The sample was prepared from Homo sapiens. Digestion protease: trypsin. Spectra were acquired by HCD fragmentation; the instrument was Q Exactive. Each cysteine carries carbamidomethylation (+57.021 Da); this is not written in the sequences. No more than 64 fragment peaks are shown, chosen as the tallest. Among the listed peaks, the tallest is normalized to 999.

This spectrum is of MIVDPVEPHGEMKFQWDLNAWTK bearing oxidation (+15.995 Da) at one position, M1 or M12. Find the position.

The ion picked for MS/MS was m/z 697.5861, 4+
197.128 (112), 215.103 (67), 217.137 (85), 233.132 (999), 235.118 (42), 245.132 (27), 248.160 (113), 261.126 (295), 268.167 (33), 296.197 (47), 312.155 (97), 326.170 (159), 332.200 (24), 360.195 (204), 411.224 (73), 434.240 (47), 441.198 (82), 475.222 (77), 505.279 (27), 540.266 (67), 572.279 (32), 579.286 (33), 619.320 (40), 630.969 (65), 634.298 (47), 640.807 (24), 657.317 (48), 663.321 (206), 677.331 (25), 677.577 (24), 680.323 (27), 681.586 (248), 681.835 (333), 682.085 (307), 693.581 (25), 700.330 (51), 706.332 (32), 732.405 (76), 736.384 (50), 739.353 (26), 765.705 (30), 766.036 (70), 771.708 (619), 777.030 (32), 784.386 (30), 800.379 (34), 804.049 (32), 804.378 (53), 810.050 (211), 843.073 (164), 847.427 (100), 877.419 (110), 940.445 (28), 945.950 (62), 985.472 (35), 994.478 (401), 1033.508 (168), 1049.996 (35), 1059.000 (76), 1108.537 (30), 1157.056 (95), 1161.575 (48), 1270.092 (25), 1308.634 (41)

For b2 at 261.126, y19^3+ at 771.708 and y16^2+ at 994.478, M1 gives a match and placement on M12 gives none. It is on M1, making the peptide M[Oxidation]IVDPVEPHGEMKFQWDLNAWTK.

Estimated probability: 0.99
Matched peaks: 197.128 -> b2-CH4SO, 215.103 -> VD internal, 233.132 -> a2, 235.118 -> PH internal, 248.160 -> y2, 261.126 -> b2, 296.197 -> b3-CH4SO, 312.155 -> VDP internal, 326.170 -> PVE internal, 332.200 -> a3, 360.195 -> b3, 411.224 -> b4-CH4SO, 434.240 -> y3, 441.198 -> DPVE internal, 475.222 -> b4, 505.279 -> y4, 572.279 -> b5, 619.320 -> y5, 630.969 -> y15^3+, 663.321 -> y16^3+, 680.323 -> PHGEMK internal, 681.586 -> precursor-CH4SO^4+, 681.835 -> precursor-CH4SO^4+ isotope, 682.085 -> precursor-CH4SO^4+ 2nd isotope, 706.332 -> y17^3+, 732.405 -> y6, 736.384 -> b7-CH4SO, 739.353 -> y18^3+, 771.708 -> y19^3+, 784.386 -> y12^2+, 800.379 -> b7, 810.050 -> y20^3+, 843.073 -> y21^3+, 847.427 -> y7, 877.419 -> y14^2+, 945.950 -> y15^2+, 985.472 -> y16-H2O^2+, 994.478 -> y16^2+, 1033.508 -> y8, 1049.996 -> y17-H2O^2+, 1059.000 -> y17^2+, 1108.537 -> y18^2+, 1157.056 -> y19^2+, 1161.575 -> y9, 1308.634 -> y10